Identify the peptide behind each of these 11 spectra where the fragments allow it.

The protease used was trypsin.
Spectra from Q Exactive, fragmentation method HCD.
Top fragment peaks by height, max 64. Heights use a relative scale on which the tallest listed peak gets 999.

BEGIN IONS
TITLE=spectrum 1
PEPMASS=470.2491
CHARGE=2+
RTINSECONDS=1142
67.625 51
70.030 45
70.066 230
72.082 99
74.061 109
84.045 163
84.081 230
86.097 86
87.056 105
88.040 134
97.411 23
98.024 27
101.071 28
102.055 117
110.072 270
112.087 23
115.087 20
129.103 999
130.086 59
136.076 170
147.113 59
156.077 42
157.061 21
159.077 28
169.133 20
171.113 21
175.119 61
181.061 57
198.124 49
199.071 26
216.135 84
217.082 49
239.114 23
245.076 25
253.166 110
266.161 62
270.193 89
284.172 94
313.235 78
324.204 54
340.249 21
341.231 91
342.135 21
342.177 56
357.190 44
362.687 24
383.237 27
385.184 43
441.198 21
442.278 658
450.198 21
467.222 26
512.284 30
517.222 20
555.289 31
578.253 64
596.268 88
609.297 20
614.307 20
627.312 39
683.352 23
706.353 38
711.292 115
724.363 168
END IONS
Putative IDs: no reliable match
Observed mass: 938.484 Da

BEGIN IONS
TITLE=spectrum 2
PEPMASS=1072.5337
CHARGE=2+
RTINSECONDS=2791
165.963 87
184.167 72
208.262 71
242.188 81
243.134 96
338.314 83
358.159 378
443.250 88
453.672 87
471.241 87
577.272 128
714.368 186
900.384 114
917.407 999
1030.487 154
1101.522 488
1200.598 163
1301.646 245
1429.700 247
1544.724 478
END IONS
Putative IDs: unknown
Observed mass: 2143.053 Da

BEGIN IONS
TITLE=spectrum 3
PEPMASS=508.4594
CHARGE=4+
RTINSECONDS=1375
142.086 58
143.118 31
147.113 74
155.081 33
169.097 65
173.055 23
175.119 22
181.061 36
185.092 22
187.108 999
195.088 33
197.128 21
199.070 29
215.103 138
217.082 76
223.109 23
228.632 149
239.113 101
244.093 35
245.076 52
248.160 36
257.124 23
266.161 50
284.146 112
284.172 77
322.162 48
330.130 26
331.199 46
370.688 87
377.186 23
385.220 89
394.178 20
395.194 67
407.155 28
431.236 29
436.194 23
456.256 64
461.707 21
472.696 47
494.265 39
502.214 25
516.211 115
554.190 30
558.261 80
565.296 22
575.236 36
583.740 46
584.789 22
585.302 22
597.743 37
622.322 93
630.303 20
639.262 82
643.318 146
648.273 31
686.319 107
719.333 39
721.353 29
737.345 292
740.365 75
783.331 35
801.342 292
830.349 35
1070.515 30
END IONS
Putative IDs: unassigned
Observed mass: 2029.808 Da

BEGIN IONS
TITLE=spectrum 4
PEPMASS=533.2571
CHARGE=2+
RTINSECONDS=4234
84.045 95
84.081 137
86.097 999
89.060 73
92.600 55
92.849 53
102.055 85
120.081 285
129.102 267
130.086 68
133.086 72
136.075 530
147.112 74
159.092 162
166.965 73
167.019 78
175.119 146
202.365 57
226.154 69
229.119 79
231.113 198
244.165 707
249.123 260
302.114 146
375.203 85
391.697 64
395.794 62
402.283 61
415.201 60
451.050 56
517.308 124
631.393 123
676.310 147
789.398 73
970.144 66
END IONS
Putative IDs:
#1 EFIDWMPK, probability 0.90
Mods: none; Precursor error: -0.4 ppm; Observed mass: 1064.500 Da
What each peak is: 147.11 [y1], 244.17 [y2], 375.20 [y3], 676.31 [y5], 789.40 [y6], 129.10 [y1-18], 130.09 [y1-17], 226.15 [y2-18], 102.06 [a1], 249.12 [a2], 229.12 [internal-ID], 302.11 [internal-DW], 84.05 [imm(E-18)], 84.08 [imm(K-17)], 86.10 [imm(L/I)], 120.08 [imm(F)], 159.09 [imm(W)]

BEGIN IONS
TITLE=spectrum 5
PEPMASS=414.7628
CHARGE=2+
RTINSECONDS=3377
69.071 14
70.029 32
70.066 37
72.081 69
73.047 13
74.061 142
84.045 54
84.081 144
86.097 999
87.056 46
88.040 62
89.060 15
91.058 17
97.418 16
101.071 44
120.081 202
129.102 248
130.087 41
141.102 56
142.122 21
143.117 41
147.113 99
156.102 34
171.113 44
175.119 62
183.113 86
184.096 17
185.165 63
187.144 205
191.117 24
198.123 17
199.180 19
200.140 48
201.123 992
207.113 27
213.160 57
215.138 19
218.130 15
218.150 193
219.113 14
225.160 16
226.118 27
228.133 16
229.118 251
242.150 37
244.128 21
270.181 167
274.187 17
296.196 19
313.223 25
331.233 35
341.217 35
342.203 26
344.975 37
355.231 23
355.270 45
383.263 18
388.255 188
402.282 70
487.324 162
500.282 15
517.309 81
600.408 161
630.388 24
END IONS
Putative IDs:
#1 DLLVGLAK, probability 0.90
Mods: none; Precursor error: -0.7 ppm; Observed mass: 827.511 Da
What each peak is: 147.11 [y1], 218.15 [y2], 331.23 [y3], 388.26 [y4], 487.32 [y5], 600.41 [y6], 229.12 [b2], 342.20 [b3], 129.10 [y1-18], 130.09 [y1-17], 200.14 [y2-18], 313.22 [y3-18], 88.04 [a1], 201.12 [a2], 143.12 [internal-GL-28], 171.11 [internal-GL], 185.17 [internal-LV-28], 213.16 [internal-LV], 242.15 [internal-GLA], 270.18 [internal-LVG], 341.22 [internal-VGLA], 383.26 [internal-LLVG], 72.08 [imm(V)], 84.08 [imm(K-17)], 86.10 [imm(L/I)]

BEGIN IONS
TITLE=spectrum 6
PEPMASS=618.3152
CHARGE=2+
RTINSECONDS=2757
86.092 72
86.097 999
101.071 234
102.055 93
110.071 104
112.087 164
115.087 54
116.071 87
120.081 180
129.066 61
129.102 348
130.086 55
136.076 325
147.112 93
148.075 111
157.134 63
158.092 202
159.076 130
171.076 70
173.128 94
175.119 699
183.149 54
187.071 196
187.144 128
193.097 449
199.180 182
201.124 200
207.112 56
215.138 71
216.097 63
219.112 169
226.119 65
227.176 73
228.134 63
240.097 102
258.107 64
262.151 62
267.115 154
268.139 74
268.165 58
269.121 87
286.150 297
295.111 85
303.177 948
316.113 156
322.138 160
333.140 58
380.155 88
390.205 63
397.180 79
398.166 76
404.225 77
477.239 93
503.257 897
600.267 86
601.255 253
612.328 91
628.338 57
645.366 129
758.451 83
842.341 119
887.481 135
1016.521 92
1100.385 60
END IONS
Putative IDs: no confident match
Observed mass: 1234.616 Da

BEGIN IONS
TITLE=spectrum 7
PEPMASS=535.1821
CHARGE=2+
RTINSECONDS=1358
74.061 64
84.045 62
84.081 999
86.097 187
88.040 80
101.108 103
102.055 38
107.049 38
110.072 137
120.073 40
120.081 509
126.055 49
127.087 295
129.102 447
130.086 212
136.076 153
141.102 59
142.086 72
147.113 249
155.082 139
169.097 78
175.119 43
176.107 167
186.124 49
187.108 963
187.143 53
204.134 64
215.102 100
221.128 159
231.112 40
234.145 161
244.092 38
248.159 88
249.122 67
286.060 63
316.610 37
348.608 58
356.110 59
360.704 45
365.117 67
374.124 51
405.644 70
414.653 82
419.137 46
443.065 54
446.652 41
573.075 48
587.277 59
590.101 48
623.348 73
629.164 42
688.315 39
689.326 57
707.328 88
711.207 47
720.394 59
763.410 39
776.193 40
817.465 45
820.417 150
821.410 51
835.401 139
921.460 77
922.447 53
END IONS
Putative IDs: none found
Observed mass: 1068.350 Da

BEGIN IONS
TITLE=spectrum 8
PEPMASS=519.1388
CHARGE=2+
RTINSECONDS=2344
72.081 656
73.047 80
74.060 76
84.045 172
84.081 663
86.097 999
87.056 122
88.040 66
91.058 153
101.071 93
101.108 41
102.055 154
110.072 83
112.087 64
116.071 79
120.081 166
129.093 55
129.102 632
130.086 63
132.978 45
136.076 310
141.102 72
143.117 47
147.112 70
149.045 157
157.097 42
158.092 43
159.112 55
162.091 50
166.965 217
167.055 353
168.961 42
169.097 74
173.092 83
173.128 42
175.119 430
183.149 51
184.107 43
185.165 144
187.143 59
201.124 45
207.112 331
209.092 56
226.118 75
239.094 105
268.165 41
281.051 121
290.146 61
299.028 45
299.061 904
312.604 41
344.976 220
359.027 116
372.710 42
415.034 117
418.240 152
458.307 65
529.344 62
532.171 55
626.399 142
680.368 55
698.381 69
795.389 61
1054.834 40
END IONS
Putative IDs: no confident match
Observed mass: 1036.263 Da

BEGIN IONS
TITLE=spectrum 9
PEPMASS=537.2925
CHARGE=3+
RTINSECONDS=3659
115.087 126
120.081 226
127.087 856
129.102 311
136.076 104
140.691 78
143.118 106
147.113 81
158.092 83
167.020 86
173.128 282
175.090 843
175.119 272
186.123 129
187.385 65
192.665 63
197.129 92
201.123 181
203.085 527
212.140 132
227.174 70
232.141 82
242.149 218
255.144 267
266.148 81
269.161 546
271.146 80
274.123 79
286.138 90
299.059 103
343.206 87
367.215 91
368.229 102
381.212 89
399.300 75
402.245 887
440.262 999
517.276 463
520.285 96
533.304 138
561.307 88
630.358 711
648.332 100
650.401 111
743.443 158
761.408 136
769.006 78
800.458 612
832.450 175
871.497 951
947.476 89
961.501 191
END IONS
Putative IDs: no confident match
Observed mass: 1608.856 Da

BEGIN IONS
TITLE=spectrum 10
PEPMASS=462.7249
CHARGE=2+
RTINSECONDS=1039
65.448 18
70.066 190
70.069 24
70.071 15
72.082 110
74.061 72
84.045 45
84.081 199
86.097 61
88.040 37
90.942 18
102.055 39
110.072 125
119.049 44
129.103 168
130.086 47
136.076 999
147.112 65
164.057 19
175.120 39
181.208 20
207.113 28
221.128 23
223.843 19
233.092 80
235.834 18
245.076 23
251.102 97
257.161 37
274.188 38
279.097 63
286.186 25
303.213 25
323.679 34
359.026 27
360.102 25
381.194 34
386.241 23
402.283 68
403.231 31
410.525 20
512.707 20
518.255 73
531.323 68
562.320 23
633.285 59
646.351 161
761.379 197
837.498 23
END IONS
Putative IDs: none found
Observed mass: 923.435 Da

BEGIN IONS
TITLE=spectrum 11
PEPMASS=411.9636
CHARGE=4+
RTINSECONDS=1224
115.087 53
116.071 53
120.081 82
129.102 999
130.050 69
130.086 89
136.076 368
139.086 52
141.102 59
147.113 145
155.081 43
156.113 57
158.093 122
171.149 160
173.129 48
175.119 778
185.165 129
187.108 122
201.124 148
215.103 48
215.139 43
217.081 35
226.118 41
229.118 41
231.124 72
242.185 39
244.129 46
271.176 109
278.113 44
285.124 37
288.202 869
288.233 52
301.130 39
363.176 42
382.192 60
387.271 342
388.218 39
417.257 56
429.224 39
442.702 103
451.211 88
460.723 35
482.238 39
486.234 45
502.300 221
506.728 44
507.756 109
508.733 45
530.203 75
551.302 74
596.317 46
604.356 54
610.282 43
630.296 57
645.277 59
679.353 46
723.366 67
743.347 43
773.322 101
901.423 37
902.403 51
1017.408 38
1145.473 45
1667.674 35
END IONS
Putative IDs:
#1 IKDKHYNDEDVIR, probability 0.95
Mods: none; Precursor error: -0.9 ppm; Observed mass: 1643.825 Da
What each peak is: 175.12 [y1], 288.20 [y2], 387.27 [y3], 502.30 [y4], 242.19 [b2], 507.76 [b8^2], 158.09 [y1-17], 271.18 [y2-17], 604.36 [b5-18], 187.11 [internal-DV-28], 215.10 [internal-DV], 244.13 [internal-KD], 278.11 [internal-YN], 301.13 [internal-HY], 429.22 [internal-KHY], 530.20 [internal-HYND], 136.08 [imm(Y)]